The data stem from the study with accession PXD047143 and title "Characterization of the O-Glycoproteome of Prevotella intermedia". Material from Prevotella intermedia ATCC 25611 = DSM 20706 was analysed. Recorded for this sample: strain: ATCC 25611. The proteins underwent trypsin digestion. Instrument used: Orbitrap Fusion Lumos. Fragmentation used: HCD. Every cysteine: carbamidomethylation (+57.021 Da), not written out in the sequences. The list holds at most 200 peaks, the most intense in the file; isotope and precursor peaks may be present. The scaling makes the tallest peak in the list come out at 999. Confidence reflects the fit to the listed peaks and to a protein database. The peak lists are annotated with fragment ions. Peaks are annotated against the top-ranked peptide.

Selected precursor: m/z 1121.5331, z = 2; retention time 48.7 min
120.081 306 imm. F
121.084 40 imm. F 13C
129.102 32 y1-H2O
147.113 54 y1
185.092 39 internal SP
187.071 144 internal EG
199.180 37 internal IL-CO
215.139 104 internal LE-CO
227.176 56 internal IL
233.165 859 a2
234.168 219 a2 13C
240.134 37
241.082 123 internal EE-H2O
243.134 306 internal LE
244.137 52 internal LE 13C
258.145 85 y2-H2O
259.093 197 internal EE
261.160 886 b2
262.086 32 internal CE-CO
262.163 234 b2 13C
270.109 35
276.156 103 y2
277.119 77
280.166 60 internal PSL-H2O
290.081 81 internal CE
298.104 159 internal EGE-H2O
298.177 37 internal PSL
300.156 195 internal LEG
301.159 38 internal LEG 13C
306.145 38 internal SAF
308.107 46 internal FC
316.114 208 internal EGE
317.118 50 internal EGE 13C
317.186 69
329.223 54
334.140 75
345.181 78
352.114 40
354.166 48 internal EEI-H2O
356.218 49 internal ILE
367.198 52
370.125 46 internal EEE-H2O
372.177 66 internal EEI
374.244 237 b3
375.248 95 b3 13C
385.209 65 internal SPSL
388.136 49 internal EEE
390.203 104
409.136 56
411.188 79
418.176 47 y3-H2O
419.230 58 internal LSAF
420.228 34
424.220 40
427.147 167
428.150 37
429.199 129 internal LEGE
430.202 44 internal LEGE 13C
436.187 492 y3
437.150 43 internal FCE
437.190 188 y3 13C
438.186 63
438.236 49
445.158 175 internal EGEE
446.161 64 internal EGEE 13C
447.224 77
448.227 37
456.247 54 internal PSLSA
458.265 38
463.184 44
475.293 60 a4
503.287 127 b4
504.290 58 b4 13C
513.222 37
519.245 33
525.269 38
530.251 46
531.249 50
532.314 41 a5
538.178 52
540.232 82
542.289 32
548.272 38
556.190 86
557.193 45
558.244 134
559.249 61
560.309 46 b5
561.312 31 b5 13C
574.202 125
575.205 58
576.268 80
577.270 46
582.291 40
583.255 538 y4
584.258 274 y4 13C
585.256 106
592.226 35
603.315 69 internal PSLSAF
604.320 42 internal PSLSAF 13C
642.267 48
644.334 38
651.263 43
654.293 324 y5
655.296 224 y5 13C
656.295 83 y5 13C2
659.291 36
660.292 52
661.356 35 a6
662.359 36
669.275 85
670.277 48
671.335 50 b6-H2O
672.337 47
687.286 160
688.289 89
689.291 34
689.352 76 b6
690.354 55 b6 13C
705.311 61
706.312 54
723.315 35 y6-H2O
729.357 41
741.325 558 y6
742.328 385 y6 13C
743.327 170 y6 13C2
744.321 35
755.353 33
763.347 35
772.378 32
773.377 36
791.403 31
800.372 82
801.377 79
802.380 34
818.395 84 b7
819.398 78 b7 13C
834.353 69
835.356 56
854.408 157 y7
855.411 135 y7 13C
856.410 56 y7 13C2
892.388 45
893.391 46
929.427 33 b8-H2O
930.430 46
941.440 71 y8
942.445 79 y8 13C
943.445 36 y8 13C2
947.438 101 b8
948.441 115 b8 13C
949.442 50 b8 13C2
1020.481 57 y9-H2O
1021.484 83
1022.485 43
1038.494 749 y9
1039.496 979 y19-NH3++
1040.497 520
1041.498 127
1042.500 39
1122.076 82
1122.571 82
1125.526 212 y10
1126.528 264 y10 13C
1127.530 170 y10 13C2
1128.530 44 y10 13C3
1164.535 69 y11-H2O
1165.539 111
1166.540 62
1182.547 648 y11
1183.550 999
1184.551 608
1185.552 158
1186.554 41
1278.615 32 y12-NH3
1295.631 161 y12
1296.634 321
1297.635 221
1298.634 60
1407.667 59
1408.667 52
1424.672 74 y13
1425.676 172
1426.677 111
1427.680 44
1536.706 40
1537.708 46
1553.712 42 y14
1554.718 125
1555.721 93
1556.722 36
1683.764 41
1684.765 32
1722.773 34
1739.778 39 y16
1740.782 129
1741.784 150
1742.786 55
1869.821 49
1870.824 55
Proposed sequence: FILEGEEEIGSPSLSAFCEK, 0.99
Modified residues: only the fixed ones; Formula: C99H152N22O35S; Explained intensity: 62%; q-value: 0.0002; Measured neutral mass: 2241.052 Da